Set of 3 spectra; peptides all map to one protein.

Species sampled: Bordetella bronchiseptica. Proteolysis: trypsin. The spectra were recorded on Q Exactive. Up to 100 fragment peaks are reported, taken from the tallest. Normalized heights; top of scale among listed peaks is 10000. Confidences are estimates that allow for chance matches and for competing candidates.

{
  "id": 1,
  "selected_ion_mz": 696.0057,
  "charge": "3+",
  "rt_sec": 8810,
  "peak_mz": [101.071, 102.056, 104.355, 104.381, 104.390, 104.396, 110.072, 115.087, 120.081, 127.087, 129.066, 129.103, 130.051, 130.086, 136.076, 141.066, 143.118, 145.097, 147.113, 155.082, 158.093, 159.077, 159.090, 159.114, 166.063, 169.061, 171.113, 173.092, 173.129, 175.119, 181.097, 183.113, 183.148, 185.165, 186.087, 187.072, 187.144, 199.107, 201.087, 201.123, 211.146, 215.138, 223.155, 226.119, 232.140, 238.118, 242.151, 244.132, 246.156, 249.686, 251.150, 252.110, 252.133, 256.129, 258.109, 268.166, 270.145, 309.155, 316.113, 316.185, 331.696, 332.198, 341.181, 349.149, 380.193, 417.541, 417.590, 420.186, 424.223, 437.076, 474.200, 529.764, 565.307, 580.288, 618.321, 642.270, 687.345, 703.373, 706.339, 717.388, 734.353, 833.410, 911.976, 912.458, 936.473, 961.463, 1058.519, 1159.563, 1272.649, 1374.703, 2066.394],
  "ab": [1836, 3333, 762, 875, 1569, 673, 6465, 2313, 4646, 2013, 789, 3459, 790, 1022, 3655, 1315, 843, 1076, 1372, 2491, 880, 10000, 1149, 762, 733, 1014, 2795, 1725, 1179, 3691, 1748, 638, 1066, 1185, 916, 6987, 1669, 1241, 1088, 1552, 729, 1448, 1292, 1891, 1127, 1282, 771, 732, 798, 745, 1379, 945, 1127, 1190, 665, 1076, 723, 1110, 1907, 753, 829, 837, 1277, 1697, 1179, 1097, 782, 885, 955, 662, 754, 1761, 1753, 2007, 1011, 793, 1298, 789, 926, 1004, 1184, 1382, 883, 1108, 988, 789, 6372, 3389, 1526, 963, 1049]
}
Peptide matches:
* DAEGPTAATITPQHMLYNR	near certain
Peak labels: 101.071 -> immonium Q; 102.056 -> immonium E; 110.072 -> immonium H; 136.076 -> immonium Y; 158.093 -> y1-NH3+; 159.077 -> a2+; 169.061 -> b2-H2O+; 175.119 -> y1+; 187.072 -> b2+; 238.118 -> internal GPT-H2O; 252.133 -> internal PTA-H2O; 256.129 -> internal GPT; 258.109 -> internal AEG; 270.145 -> internal PTA; 316.113 -> b3+; 316.185 -> internal TIT; 341.181 -> internal PTAA; 529.764 -> y8++; 565.307 -> y4+; 580.288 -> y9++; 642.270 -> b7+; 687.345 -> y11++; 833.410 -> y6+; 961.463 -> y7+; 1058.519 -> y8+; 1159.563 -> y9+; 1272.649 -> y10+

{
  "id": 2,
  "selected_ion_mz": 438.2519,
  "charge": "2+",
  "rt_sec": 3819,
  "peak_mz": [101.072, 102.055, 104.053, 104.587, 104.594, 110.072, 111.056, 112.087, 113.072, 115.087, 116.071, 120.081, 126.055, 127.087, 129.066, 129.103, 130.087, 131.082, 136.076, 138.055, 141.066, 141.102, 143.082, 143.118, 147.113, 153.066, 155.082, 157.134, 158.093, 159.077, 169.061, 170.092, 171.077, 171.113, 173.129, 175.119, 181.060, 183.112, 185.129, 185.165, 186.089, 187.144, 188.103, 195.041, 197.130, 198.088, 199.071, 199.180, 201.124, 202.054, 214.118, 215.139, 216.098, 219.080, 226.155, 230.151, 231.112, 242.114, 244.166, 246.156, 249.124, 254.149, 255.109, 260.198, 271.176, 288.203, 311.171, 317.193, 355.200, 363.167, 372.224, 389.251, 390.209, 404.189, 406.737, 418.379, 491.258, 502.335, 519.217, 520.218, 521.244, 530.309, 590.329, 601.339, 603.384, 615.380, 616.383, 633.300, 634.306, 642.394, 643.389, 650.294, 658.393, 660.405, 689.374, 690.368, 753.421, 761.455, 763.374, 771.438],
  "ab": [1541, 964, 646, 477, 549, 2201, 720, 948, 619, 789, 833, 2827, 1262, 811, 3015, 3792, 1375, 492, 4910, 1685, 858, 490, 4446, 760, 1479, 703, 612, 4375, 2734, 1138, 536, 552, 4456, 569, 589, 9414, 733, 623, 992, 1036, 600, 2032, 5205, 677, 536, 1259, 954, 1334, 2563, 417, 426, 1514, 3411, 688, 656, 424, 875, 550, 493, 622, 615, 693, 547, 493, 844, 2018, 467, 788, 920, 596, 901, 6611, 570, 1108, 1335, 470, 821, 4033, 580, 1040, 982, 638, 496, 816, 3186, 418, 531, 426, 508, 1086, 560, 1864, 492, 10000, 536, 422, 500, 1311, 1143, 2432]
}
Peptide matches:
* NTGTLTLR	near certain
Peak labels: 112.087 -> immonium R-NH3; 158.093 -> y1-NH3+; 175.119 -> y1+; 188.103 -> a2+; 198.088 -> b2-H2O+; 199.071 -> b2-NH3+; 216.098 -> b2+; 255.109 -> b3-H2O+; 271.176 -> y2-NH3+; 288.203 -> y2+; 372.224 -> y3-NH3+; 389.251 -> y3+; 502.335 -> y4+; 603.384 -> y5+; 642.394 -> y6-H2O+; 660.405 -> y6+; 761.455 -> y7+

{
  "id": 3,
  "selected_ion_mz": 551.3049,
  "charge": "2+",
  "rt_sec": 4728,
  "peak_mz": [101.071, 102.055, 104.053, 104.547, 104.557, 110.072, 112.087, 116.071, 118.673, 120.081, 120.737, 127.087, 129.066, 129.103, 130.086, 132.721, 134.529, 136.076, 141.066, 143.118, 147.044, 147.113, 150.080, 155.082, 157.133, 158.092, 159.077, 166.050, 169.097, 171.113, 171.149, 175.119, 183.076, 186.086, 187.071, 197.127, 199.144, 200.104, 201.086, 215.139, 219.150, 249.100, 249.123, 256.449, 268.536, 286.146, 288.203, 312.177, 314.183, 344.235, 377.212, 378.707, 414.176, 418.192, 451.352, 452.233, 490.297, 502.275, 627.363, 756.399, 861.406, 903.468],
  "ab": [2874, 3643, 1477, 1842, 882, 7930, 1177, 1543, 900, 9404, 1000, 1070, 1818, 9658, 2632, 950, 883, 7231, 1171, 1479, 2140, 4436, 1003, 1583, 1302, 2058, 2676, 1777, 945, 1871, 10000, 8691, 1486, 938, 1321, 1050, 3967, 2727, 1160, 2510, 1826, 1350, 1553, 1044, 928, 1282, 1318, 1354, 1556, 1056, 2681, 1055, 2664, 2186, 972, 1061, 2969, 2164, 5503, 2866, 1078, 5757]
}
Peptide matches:
* VVFEHITTR	near certain
Peak labels: 102.055 -> immonium E; 110.072 -> immonium H; 112.087 -> immonium R-NH3; 120.081 -> immonium F; 158.092 -> y1-NH3+; 171.149 -> a2+; 175.119 -> y1+; 197.127 -> internal IT-H2O; 199.144 -> b2+; 215.139 -> internal IT; 314.183 -> y5++; 377.212 -> y3+; 378.707 -> y6++; 414.176 -> internal FEH; 452.233 -> y7++; 490.297 -> y4+; 627.363 -> y5+; 756.399 -> y6+; 903.468 -> y7+

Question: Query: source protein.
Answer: Dihydroorotase (pyrC_1, A0ABR4RA42).

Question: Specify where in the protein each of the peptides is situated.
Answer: VVFEHITTR (180-188), DAEGPTAATITPQHMLYNR (196-214), NTGTLTLR (315-322).

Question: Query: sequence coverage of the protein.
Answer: They cover 36 of 354 residues (10%).